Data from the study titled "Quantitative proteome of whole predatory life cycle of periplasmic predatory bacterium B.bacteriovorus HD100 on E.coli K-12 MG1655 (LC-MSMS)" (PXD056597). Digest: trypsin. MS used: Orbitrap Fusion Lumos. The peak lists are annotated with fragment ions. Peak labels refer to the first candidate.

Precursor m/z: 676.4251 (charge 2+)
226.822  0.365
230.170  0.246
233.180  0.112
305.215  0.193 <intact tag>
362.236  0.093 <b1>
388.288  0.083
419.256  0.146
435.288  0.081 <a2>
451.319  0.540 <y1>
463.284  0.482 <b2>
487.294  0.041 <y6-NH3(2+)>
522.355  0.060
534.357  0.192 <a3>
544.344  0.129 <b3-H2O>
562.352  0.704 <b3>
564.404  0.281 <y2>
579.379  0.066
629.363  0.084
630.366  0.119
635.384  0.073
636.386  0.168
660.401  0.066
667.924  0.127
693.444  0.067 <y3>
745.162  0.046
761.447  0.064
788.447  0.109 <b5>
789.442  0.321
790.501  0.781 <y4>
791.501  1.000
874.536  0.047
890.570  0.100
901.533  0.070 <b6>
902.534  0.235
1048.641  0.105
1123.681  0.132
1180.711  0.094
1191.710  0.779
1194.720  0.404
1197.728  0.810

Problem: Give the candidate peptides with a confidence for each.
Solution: [TMTpro]-GTVPELK[TMTpro]
Conf.: 99%

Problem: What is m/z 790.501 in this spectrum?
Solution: Identity of m/z 790.501: y4 - the last 4 residues (PELK), charge 1+.

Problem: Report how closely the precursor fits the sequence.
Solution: Theoretical m/z = 676.4257, thus error = -0.8 ppm.

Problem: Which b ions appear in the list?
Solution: b1, b2, b3, b5 and b6.